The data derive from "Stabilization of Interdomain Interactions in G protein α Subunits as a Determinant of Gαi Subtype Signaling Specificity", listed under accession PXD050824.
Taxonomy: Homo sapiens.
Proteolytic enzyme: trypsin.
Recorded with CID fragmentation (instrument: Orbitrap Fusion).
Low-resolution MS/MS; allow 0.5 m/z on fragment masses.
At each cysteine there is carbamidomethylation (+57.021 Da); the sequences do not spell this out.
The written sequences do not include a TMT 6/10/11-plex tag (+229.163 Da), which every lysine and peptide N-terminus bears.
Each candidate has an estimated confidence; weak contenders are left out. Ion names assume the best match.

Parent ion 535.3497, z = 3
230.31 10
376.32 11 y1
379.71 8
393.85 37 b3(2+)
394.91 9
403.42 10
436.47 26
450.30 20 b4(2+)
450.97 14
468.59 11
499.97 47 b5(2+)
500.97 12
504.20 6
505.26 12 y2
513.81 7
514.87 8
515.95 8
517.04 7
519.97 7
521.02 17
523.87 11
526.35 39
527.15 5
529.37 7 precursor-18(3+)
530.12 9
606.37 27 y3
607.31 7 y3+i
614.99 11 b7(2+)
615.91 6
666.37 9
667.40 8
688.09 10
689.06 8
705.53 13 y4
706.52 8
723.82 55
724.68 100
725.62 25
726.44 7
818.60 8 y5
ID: KAQIVTEK, probability 99%
Elemental formula: C64[13C]12H133N14[15N]3O19; Protein match: Reticulon-4 (RTN4, Q9NQC3)